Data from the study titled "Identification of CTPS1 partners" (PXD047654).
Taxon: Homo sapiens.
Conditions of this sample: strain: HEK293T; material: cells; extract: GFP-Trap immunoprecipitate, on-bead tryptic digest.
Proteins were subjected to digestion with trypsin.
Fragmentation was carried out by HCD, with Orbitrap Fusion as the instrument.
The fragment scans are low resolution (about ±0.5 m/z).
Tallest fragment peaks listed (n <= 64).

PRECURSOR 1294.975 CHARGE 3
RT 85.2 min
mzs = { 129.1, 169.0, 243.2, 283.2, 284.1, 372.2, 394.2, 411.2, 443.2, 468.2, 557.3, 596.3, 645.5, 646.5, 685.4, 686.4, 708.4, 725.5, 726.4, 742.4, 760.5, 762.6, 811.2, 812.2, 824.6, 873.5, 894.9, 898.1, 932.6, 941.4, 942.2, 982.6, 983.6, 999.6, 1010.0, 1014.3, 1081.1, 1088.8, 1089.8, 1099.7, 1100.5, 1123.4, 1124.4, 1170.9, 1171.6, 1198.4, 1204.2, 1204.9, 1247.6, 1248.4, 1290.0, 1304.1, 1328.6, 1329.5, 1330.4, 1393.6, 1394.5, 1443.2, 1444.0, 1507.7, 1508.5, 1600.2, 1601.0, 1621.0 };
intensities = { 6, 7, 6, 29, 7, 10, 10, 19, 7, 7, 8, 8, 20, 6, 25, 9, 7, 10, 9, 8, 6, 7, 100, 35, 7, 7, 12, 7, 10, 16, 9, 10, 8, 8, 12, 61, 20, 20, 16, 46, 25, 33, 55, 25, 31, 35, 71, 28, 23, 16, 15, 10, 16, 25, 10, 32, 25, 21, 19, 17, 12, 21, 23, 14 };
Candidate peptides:
  [-17.0265]-QYPANQGQEVEYFVAGTHPYPPGPGVALTADTKIQR 99%
Elemental formula: C176H260N46O54
Calculated monoisotopic mass: 3881.9013 Da
Matched intensity: 40%
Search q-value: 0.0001
Measured neutral mass: 3881.903 Da
Order not shown by the fragments: Q1-P3, G7-Q8, F13-V14, G16-T17, P19-Y20, P22-L28, T29-A30, T32-R36
What each peak is: 372.2 -> b3; 443.2 -> b4; 557.3 -> b5; 645.5 -> y5; 646.5 -> y5 isotope; 685.4 -> b6; 686.4 -> b6 isotope; 742.4 -> b7 or y6-H2O; 760.5 -> y6; 762.6 -> y15^2; 811.2 -> y16^2; 932.6 -> y8; 941.4 -> y18^2; 1010.0 -> y19^2; 1088.8 -> y21^2; 1124.4 -> y22^2; 1171.6 -> y33^3 or b21-H2O^2; 1247.6 -> y24^2; 1328.6 -> y25^2; 1393.6 -> y26^2; 1443.2 -> y27^2; 1507.7 -> y28^2; 1600.2 -> y30^2; 1621.0 -> y16